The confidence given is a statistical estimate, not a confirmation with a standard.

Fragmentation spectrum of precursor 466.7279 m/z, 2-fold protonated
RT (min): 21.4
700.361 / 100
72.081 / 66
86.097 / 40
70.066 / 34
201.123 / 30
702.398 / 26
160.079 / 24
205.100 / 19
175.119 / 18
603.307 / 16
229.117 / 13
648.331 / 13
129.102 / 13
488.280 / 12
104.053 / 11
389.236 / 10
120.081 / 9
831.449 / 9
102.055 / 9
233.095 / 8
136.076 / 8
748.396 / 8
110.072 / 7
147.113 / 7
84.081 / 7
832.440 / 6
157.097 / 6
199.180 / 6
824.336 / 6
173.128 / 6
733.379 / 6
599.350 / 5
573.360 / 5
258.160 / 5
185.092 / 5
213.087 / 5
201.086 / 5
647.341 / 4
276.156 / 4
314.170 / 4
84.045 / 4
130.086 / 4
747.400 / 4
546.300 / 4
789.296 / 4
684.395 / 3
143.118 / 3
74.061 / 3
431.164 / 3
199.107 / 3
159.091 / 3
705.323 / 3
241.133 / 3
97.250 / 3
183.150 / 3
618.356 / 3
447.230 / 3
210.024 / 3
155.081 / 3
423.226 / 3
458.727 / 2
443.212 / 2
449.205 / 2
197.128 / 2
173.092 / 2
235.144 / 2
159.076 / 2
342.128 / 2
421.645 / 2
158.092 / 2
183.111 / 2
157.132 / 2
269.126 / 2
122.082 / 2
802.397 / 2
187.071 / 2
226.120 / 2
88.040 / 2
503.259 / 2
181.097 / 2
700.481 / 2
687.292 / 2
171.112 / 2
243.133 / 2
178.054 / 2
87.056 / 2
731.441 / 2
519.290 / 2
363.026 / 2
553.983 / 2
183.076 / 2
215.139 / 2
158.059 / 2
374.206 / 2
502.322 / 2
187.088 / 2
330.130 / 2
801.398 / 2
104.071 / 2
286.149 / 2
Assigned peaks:
175.119 y1 +R
488.280 y4 +ELA
603.307 y5 +D
700.361 y6 +P
801.398 y7 +T
233.095 b2 +MT
687.292 b6
158.092 y1-NH3
205.100 a2
314.170 ELA internal
342.128 PDE internal
70.066 immonium P
74.061 immonium T
84.045 immonium E-H2O
86.097 immonium L/I
88.040 immonium D
102.055 immonium E
104.053 immonium M
Candidates:
1) MTPDELAR	0.99
PTMs: none
Intensity explained: 39%
Bonds covered: 6 of 7
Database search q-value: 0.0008

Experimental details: Proteolytic enzyme: trypsin. The instrument used was Q Exactive Plus.